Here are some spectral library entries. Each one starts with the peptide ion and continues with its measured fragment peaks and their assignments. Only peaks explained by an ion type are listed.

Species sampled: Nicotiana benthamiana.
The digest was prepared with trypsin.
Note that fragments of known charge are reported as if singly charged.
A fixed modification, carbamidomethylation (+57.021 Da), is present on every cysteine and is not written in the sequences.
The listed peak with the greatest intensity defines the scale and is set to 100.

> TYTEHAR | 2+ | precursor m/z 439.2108
110.071 2 immonium H
136.076 12 immonium Y
175.119 8 y_1
203.102 1 int(TE-CO)
231.097 1 int(TE)
237.123 79 a_2
246.156 5 y_2
265.118 13 b_2
348.155 2 b_3-H2O
366.164 1 b_3
366.191 1 y_3-NH3
368.156 2 int(TEH)
383.215 16 y_3
494.246 1 y_4-H2O
512.257 18 y_4
595.294 7 y_5-H2O
596.279 4 y_5-NH3
613.304 100 y_5
758.356 7 y_6-H2O
776.367 23 y_6
877.417 10 parent
Assignment confidence: 99%

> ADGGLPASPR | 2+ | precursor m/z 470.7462
112.087 2 immonium R-NH3
158.092 2 y_1-NH3
159.077 5 a_2
175.119 10 y_1
187.071 6 b_2
228.134 3 int(GGL)
230.077 6 int(DGG)
244.093 2 b_3
255.146 4 y_2-NH3
272.172 3 y_2
283.104 5 b_4-H2O
301.114 8 b_4
343.163 3 int(DGGL)
386.203 14 a_5
414.199 3 b_5
430.241 3 y_4
527.293 100 y_5
640.378 2 y_6
697.398 2 y_7
754.420 13 y_8
869.448 1 y_9
Assignment confidence: 99%

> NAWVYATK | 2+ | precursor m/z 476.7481
129.102 22 y_1-H2O
130.086 6 y_1-NH3
136.076 24 immonium Y
147.113 18 y_1
158.092 100 a_2
159.091 50 immonium W
169.061 10 b_2-NH3
186.087 30 b_2
248.160 19 y_2
319.197 26 y_3
372.165 17 b_3
482.260 57 y_4
581.329 78 y_5
750.384 20 y_6-NH3
767.409 75 y_6
838.442 8 y_7
Assignment confidence: 99%